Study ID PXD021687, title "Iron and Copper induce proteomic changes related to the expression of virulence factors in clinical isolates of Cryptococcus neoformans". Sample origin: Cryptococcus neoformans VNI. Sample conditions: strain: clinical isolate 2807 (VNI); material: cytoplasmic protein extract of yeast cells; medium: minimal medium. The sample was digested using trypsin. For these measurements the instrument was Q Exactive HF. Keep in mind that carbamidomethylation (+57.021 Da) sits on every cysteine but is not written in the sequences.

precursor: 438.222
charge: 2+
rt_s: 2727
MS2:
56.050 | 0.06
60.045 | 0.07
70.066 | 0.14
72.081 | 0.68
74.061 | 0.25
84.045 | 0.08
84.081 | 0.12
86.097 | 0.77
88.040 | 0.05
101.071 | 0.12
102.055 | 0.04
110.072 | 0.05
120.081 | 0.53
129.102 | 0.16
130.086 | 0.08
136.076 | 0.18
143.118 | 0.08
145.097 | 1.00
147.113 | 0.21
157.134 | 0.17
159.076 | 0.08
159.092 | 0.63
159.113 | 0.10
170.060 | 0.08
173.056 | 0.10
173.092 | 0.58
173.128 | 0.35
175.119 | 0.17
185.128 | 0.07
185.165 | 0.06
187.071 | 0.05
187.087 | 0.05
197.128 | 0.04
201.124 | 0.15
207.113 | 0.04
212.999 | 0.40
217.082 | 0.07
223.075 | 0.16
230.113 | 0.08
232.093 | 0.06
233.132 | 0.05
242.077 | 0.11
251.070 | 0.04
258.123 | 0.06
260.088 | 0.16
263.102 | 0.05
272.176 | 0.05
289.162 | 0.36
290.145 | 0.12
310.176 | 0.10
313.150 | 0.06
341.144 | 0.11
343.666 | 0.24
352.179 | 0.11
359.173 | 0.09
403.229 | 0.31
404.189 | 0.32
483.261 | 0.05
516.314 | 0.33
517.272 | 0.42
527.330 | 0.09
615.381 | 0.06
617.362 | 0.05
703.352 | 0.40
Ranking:
- TAWLDNR: 99%
Modified residues: none
Molecular formula: C38H58N12O12
Explained intensity: 46%
Cleavages seen: 5 of 6
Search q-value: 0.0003
Source protein: Peptidyl-prolyl cis-trans isomerase (CNAG_03486, J9VTG3)
Species: Cryptococcus neoformans
Fragment annotation: [(145.10, "a2"), (86.10, "imm(L/I)"), (159.09, "imm(W)"), (173.09, "b2"), (517.27, "y4"), (703.35, "y5"), (289.16, "y2"), (404.19, "y3"), (74.06, "a1"), (343.67, "y5-NH3^2"), (175.12, "y1"), (352.18, "y5^2"), (359.17, "b3"), (258.12, "internal AW"), (88.04, "imm(D)")]